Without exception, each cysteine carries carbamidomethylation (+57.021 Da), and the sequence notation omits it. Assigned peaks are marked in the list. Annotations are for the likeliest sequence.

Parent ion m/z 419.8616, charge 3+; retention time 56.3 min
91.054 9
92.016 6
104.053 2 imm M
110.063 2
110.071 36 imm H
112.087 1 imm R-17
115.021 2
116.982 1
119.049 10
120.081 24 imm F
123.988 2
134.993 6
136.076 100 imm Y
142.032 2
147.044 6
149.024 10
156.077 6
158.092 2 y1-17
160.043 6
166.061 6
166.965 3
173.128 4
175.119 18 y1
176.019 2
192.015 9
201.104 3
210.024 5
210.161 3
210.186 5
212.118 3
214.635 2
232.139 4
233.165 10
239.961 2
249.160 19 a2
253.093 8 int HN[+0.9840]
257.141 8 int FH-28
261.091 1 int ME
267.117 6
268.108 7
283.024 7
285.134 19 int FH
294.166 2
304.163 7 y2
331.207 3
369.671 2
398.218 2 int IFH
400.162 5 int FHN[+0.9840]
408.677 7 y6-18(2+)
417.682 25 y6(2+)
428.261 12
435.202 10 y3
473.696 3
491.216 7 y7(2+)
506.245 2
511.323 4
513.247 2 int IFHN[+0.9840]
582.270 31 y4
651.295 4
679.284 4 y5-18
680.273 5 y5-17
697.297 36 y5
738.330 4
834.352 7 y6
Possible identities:
  YIFHN[+0.9840]FMER [0.99]
Modified residues: deamidation on N5
Chemical formula: C59H80N14O15S
Precursor mass error: -1.5 ppm
Share of listed intensity explained: 68%
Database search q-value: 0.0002
Protein: Inter-alpha-trypsin inhibitor heavy chain H4 (ITIH4, Q14624)
Residues: 538-546
Taxon: Homo sapiens
Measured neutral mass: 1256.563 Da

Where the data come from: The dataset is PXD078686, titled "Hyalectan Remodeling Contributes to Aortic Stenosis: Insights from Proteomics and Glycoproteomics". The sample was prepared from Homo sapiens. Sample details: material: aortic valve leaflet; extract: 4 M guanidine hydrochloride extract (core matrisome), deglycosylated. Cleaved with trypsin. Instrument: Q Exactive HF, HCD.